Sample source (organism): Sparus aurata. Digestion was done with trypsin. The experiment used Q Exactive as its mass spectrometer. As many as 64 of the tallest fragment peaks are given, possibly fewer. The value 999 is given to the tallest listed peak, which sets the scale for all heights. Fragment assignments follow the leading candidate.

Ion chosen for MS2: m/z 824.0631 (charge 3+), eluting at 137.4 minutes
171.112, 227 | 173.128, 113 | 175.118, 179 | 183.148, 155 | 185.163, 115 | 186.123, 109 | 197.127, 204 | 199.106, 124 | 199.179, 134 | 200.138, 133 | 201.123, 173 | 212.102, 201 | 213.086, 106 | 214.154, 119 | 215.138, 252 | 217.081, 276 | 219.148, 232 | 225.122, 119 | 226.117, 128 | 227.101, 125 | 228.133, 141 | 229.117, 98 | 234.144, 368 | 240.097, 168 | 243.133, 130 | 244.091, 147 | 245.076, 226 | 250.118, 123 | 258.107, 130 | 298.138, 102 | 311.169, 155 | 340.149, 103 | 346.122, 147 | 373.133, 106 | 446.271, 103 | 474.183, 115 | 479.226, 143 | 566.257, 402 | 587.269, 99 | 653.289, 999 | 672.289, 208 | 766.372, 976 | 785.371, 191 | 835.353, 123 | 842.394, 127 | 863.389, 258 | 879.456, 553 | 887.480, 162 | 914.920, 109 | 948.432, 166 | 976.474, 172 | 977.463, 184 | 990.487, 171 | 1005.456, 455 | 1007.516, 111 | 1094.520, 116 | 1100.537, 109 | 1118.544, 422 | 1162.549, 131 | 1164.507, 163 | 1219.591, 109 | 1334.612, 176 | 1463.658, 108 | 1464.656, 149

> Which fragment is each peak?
[(171.11, "b2+"), (173.13, "int LS-CO"), (197.13, "int IT-H2O"), (201.12, "int LS"), (215.14, "int IT"), (217.08, "int TD"), (234.14, "y2+"), (240.10, "int EQ-H2O"), (245.08, "int DE"), (258.11, "int EQ"), (346.12, "int TDE"), (373.13, "int DEQ"), (474.18, "int TDEQ"), (479.23, "y4+"), (566.26, "y5+"), (653.29, "y6+"), (672.29, "b6+"), (766.37, "y7+"), (785.37, "b7+"), (842.39, "b8+"), (879.46, "y8+"), (977.46, "a9+"), (990.49, "y9-NH3+"), (1005.46, "b9+"), (1007.52, "y9+"), (1100.54, "b10-H2O+"), (1118.54, "b10+"), (1219.59, "b11+"), (1334.61, "b12+"), (1463.66, "b13+"), (1464.66, "b13+ isotope")]

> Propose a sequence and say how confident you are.
AVC[Carbamidomethyl]GFHLGYITDEQLLSSNMSK (very strong)

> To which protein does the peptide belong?
Vesicle amine transport 1 (VAT1, A0A671XSC5), residues 337 to 358.

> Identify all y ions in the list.
y2, y4, y5, y6, y7, y8 and y9.

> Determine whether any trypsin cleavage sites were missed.
Missed sites: 0.

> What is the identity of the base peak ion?
That's y6+ at m/z 653.289, in other words the last 6 residues (SSNMSK), charge 1+.